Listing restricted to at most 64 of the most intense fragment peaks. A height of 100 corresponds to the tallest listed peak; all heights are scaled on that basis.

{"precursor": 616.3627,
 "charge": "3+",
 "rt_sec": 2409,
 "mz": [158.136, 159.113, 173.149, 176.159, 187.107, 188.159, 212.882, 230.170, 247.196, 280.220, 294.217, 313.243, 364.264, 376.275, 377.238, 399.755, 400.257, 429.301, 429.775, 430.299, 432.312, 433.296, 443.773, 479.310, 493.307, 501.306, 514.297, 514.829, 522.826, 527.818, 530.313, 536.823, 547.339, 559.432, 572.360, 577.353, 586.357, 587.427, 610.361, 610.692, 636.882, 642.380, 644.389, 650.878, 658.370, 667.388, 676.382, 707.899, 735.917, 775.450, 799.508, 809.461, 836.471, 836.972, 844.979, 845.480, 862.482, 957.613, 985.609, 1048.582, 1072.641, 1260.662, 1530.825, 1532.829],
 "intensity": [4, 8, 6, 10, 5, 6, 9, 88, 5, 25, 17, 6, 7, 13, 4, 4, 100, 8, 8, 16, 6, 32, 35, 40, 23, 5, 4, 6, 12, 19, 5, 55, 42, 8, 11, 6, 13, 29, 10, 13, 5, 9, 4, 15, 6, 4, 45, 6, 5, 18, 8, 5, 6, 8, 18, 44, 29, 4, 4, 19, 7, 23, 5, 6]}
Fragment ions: {"159.113": "int. SV-CO", "187.107": "int. SV", "230.170": "whole tag", "294.217": "b1^2+", "376.275": "y1", "400.257": "b3^2+", "433.296": "y2", "443.773": "b4^2+", "493.307": "b5^2+", "527.818": "b6-H2O^2+", "530.313": "y3-NH3", "536.823": "b6^2+", "547.339": "y3", "559.432": "a1", "577.353": "b7-H2O^2+", "586.357": "b7^2+", "587.427": "b1", "610.361": "parent-H2O^3+", "610.692": "parent-NH3^3+", "650.878": "b8^2+", "658.370": "y4-H2O", "676.382": "y4", "707.899": "b9^2+", "775.450": "y5", "799.508": "b3", "862.482": "y6", "957.613": "a5", "985.609": "b5", "1048.582": "y8", "1072.641": "b6", "1260.662": "y10"}
Leading candidate: (tmt)-K(tmt)PDSVSVENGK(tmt) 0.99
Modifications: a TMT 6/10/11-plex tag on the N-terminus, a TMT 6/10/11-plex tag on K1 and a TMT 6/10/11-plex tag on K11; Formula: C72[13C]12H142N17[15N]3O25; Explained intensity: 69%; Bond coverage: 9 of 10; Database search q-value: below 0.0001; Neutral mass: 1846.066 Da; Order not shown by the fragments: P2-D3

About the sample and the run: This one is from Equus caballus. Experimental condition: strain: Warmblood; material: gluteus medius muscle; mixed groups: myofibrillar myopathy and control horses in one TMT10 set; extract: RIPA buffer protein extract, tryptic peptides. The protein sample was treated with trypsin for digestion. Spectrometer: Q Exactive HF.